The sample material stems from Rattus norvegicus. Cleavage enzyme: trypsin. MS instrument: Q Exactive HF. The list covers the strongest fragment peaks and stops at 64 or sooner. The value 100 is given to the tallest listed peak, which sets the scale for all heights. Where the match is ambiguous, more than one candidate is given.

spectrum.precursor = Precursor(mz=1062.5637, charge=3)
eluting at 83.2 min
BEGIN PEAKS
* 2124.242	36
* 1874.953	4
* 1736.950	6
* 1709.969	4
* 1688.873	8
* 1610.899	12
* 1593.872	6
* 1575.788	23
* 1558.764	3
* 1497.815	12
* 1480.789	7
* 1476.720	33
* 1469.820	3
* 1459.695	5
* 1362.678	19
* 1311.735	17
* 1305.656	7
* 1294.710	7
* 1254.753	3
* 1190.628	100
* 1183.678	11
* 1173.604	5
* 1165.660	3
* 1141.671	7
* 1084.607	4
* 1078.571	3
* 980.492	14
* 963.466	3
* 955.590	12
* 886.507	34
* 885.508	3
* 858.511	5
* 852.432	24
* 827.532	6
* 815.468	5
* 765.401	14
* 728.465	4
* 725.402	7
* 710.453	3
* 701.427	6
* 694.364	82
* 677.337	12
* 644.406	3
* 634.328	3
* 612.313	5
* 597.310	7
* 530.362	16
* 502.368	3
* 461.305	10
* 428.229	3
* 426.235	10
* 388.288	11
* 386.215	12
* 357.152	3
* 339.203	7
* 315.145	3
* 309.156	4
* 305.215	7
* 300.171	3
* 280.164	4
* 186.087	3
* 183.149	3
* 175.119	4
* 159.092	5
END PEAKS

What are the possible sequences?
ANGNPK(+304.21)PTVQWLVNGDPLQSAPPNPNR
Assignment confidence: confident, 99%

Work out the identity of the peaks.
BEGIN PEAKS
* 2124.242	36 ?
* 1874.953	4 y(17)
* 1736.950	6 ?
* 1709.969	4 b(13)
* 1688.873	8 y(16)
* 1610.899	12 b(12)
* 1593.872	6 b(12)-NH3
* 1575.788	23 y(15)
* 1558.764	3 y(15)-NH3
* 1497.815	12 b(11)
* 1480.789	7 b(11)-NH3
* 1476.720	33 y(14)
* 1469.820	3 a(11)
* 1459.695	5 y(14)-NH3
* 1362.678	19 y(13)
* 1311.735	17 b(10)
* 1305.656	7 y(12)
* 1294.710	7 b(10)-NH3
* 1254.753	3 ?
* 1190.628	100 y(11)
* 1183.678	11 b(9)
* 1173.604	5 y(11)-NH3
* 1165.660	3 b(9)-H2O
* 1141.671	7 ?
* 1084.607	4 b(8)
* 1078.571	3 ?
* 980.492	14 y(9)
* 963.466	3 y(9)-NH3
* 955.590	12 int PK(+304.21)PTVQ
* 886.507	34 b(6)
* 885.508	3 ?
* 858.511	5 a(6)
* 852.432	24 y(8)
* 827.532	6 int PK(+304.21)PTV
* 815.468	5 ?
* 765.401	14 y(7)
* 728.465	4 int PK(+304.21)PT
* 725.402	7 int PTVQWL
* 710.453	3 ?
* 701.427	6 int GNPK(+304.21)
* 694.364	82 y(6)
* 677.337	12 y(6)-NH3
* 644.406	3 int NPK(+304.21)
* 634.328	3 ?
* 612.313	5 int PTVQW
* 597.310	7 y(5)
* 530.362	16 int PK(+304.21)
* 502.368	3 int PK(+304.21)-CO
* 461.305	10 ?
* 428.229	3 int QWL
* 426.235	10 int PTVQ
* 388.288	11 ?
* 386.215	12 y(3)
* 357.152	3 b(4)
* 339.203	7 int PLQ
* 315.145	3 int QW
* 309.156	4 int PPN
* 305.215	7 whole tag
* 300.171	3 int WL
* 280.164	4 ?
* 186.087	3 b(2)
* 183.149	3 ?
* 175.119	4 y(1)
* 159.092	5 immonium W
END PEAKS